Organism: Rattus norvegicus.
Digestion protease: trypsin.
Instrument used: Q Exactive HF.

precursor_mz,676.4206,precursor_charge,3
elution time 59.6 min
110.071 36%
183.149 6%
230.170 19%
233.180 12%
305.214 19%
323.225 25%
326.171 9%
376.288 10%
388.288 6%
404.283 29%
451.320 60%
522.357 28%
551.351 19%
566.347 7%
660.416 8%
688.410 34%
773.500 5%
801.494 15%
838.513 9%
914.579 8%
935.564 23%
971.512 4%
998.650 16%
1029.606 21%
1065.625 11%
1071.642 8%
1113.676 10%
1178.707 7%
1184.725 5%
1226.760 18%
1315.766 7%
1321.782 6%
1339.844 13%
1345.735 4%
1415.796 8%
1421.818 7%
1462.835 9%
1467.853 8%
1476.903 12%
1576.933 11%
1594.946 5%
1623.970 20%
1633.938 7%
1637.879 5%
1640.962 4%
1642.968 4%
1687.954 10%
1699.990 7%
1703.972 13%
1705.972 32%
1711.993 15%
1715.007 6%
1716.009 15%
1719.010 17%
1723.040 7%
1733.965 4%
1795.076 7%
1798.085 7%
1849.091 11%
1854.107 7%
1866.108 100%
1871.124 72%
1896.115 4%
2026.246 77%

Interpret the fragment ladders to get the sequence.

A neutral mass of 2026.240 Da follows from the precursor at m/z 676.4206 with charge 3+.

y ladder from the C-terminus, baseline water + proton = 19.018:
y1 451.320: +432.302 = K(+304.21)
y2 566.347: +115.027 = D
y3 998.650: +432.303 = K(+304.21)
y4 1113.676: +115.026 = D
y5 1226.760: +113.084 = L/I
y6 1339.844: +113.084 = L/I
y7 1476.903: +137.059 = H
y8 1623.970: +147.067 = F
Going from the last y ion to the whole peptide (MH+): 403.28 = V with the terminal +304.21

Beginning at a proton (1.007), read the b ions from the N-terminus:
b1 404.283: +403.276 = V with the terminal +304.21
b2 551.351: +147.068 = F
b3 688.410: +137.059 = H
b4 801.494: +113.084 = L/I
b5 914.579: +113.085 = L/I
b6 1029.606: +115.027 = D
b8 1576.933: +547.327 = maybe D + K(+304.21); order not shown
(MH+ - H2O) less the final b ion: 432.30 = K(+304.21)

[TMTpro]-VFHILDK[TMTpro]DK[TMTpro] matches; calculated mass 2026.240 Da. Note that the steps do not separate L from I.

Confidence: 99%
Ions assigned:
y1 +K[TMTpro]: 451.320
y2 +D: 566.347
y3 +K[TMTpro]: 998.650
y4 +D: 1113.676
y5 +L: 1226.760
y6 +I: 1339.844
y7 +H: 1476.903
y8 +F: 1623.970
b1 +[TMTpro]-V: 404.283
b2 +F: 551.351
b3 +H: 688.410
b4 +I: 801.494
b5 +L: 914.579
b6 +D: 1029.606
b8 +K[TMTpro]D: 1576.933
a1: 376.288
a3: 660.416
a4: 773.500
immonium H: 110.071
whole tag: 305.214